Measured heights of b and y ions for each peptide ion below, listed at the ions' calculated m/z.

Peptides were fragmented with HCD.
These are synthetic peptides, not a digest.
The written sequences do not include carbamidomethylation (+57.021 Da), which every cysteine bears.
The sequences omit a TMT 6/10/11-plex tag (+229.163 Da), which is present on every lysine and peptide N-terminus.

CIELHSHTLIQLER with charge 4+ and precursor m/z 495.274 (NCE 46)
175.119 50 y1
304.162 13 y2
369.525 2 b7³⁺
390.201 54 b1
417.246 21 y3
441.739 9 b5²⁺
485.255 10 b6²⁺
503.285 29 b2
545.304 37 y4
553.784 3 b7²⁺
632.328 100 b3
658.388 18 y5
745.412 71 b4
771.472 3 y6
872.520 3 y7
882.471 29 b5
969.503 15 b6

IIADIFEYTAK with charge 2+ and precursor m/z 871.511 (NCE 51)
343.254 100 b1
376.276 18 y1
447.313 11 y2
456.338 32 b2
527.375 15 b3
548.361 6 y3
642.402 79 b4
711.424 2 y4
755.486 7 b5
902.555 2 b6

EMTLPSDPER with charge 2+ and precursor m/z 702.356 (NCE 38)
175.119 36 y1
304.162 1 y2
359.213 15 b1
401.214 100 y3
490.253 9 b2
591.301 18 b3
700.326 2 y6
704.385 11 b4
1003.497 9 b7
1045.498 1 y9